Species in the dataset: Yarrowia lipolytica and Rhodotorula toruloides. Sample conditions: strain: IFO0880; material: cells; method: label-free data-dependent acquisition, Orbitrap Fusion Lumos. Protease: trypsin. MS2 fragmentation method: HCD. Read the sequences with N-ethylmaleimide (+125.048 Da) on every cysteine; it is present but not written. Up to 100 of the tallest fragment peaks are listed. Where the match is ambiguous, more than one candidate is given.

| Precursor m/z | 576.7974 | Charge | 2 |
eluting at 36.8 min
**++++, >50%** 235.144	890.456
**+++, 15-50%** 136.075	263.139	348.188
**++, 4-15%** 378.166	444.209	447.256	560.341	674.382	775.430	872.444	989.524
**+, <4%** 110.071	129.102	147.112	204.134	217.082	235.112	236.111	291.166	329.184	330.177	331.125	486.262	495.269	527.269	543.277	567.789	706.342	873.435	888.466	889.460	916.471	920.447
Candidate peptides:
- YVDTNLVGSGK, almost certain, 99%
Mods: none | Formula: C50H81N13O18 | Calculated monoisotopic mass: 1151.5823 Da | Share of listed intensity explained: 97% | Measured neutral mass: 1151.580 Da | Specificity: one end was not made by the enzyme
Assigned peaks:
- 129.102: y1-H2O
- 136.075: Y immonium
- 147.112: y1
- 204.134: y2
- 217.082: internal DT
- 235.144: a2
- 263.139: b2
- 291.166: y3
- 329.184: y7-NH3^2
- 330.177: y4-H2O
- 331.125: internal DTN
- 348.188: y4
- 378.166: b3
- 444.209: internal DTNL
- 447.256: y5
- 486.262: y10-H2O^2
- 495.269: y10^2
- 560.341: y6
- 567.789: precursor-H2O^2
- 674.382: y7
- 706.342: b6
- 775.430: y8
- 872.444: y9-H2O
- 873.435: y9-NH3
- 890.456: y9
- 989.524: y10